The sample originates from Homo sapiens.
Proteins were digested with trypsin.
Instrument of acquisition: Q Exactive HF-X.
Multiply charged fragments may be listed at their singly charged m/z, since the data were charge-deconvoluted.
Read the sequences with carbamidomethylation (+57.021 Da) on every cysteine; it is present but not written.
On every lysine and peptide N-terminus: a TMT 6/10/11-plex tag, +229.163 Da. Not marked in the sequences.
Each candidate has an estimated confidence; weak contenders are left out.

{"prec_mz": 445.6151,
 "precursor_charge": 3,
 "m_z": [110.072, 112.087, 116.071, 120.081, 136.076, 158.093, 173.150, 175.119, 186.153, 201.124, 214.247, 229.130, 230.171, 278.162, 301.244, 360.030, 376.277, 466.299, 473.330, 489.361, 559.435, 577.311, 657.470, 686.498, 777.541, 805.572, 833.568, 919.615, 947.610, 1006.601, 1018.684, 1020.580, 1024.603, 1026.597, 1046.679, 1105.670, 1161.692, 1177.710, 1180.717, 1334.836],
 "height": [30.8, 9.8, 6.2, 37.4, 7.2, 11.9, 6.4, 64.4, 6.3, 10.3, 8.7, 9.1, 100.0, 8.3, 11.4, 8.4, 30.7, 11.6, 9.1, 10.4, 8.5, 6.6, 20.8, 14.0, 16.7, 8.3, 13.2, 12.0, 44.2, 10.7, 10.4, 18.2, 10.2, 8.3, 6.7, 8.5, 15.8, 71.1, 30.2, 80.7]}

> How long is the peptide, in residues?
Its length is 7 residues.

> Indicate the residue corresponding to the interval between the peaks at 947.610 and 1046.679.
gap=99.069; residue=valine (V); residue mass=99.068

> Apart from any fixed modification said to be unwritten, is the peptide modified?
None to report.

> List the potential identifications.
VKFNVNR - 99%

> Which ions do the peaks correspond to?
112.087 = R-NH3 immonium; 120.081 = F immonium; 158.093 = y1-NH3; 175.119 = y1; 230.171 = whole tag; 301.244 = a1; 686.498 = b2; 805.572 = a3; 833.568 = b3; 919.615 = a4; 947.610 = b4; 1006.601 = y6; 1018.684 = a5; 1046.679 = b5; 1334.836 = p

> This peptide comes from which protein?
Nucleolar protein 56 (NOP56, O00567), residues 157 to 163.